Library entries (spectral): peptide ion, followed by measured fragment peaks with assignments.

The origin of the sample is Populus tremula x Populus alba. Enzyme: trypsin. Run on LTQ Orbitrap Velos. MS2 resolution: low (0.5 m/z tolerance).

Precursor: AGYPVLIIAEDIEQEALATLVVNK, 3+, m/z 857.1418
360.27 109 y3
361.25 75
370.32 153
459.39 241 y4
460.38 126
488.23 164 b5
528.18 157
551.29 114
552.76 106
572.50 294 y5
580.03 92
581.34 80
601.37 164 b6
602.48 210
664.66 72
673.53 490 y6
674.52 166 y6 isotope
675.80 92
686.38 119
714.45 860 b7 or y13^2+
715.48 279
744.57 663 y7
745.59 368 y7 isotope
746.80 150
768.60 191
773.02 156
815.42 195
827.47 478 b8 or y15-H2O^2+
828.59 176
837.05 247
839.42 298
840.60 220
841.67 480
844.96 296
891.02 560
895.58 153
913.83 570 b17^2+
915.46 187
928.65 999 y9
929.67 168 y9 isotope
949.67 305
983.42 142
990.96 294
992.14 153
999.75 431 b19^2+
1000.62 176
1027.69 271 b10
1047.32 809 b20-H2O^2+
1048.36 655
1070.55 109
1101.77 211
1105.87 794 b21^2+
1106.75 370
1131.11 243
1140.13 403 y21^2+
1141.90 82
1155.63 282 b22^2+
1156.52 251
1255.85 172 b12
1297.84 73 y12-NH3
1318.71 130
1518.08 105
1714.05 127
1819.99 80
Confidence in the match: 0.99

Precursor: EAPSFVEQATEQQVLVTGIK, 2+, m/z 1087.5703
418.29 100 y4
496.25 67
514.21 57 b5-H2O
517.36 49 y5
613.32 35 b6-H2O
630.52 122 y6
631.34 93
688.36 61
729.69 36 y7
742.42 46 b7-H2O
759.40 50
760.44 68 b7
857.71 75 y8
858.89 48 y8 isotope
888.49 57 b8
941.52 116 b9-H2O
959.54 126 b9
978.89 153 y18-H2O^2+
979.68 195
985.77 158 y9
986.77 102 y9 isotope
987.92 999 y18^2+
988.64 295
1024.65 66
1060.84 53 b10
1061.67 45 b10 isotope
1069.93 210
1070.73 48
1114.75 127 y10
1115.84 54 y10 isotope
1154.50 45
1171.66 63 b11-H2O
1189.67 59 b11
1215.79 311 y11
1216.87 234 y11 isotope
1217.83 61
1268.59 35
1286.91 298 y12
1287.90 174 y12 isotope
1288.97 43
1397.98 47 y13-NH3
1399.12 41 y13-NH3 isotope
1414.94 135 y13
1415.90 129 y13 isotope
1417.02 66
1525.97 37 y14-H2O
1526.85 69
1527.94 115 b14-NH3
1544.00 156 y14
1545.00 239 b14
1545.94 75 b14 isotope
1643.05 37 y15
1644.07 39 y15 isotope
1658.03 43 b15
1660.08 36
1739.01 36 b16-H2O
1739.85 50 b16-NH3
1741.07 48
1757.05 90 b16
1758.05 102 b16 isotope
1758.89 36
1841.02 35 b17-NH3
1858.05 47 b17
1859.09 47
Confidence in the match: 0.99

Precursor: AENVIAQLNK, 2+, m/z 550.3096
173.13 47 a2
185.08 39
201.09 136 b2
221.06 289
226.15 56
227.13 54
228.18 37
243.17 32 y2-H2O
261.19 89 y2
262.21 490
263.29 69
286.16 62
295.15 99
315.15 149 b3
322.20 107
355.08 66
357.23 121 y3-NH3
369.17 207
372.42 99
375.42 67
386.28 192 a4
407.28 91
414.08 449 b4
414.97 233
435.06 105
464.95 320
465.91 335
488.08 225
527.33 413 b5
531.89 675
533.01 999
540.58 382
541.60 316
573.39 552 y5
574.42 181 y5 isotope
594.80 73
598.38 137 b6
599.46 84
644.45 65
669.51 92
677.75 73
686.58 611 y6
687.51 130 y6 isotope
726.54 85 b7
731.54 89
745.59 76
751.58 87
785.63 133 y7
786.49 74 y7 isotope
798.94 83
816.65 108
822.65 83
836.57 340
837.56 126
839.60 122 b8
886.70 100
899.56 292 y8
900.81 98
917.56 66
930.60 53
937.66 40
953.64 83 b9
954.80 82
1057.96 32
Confidence in the match: 0.99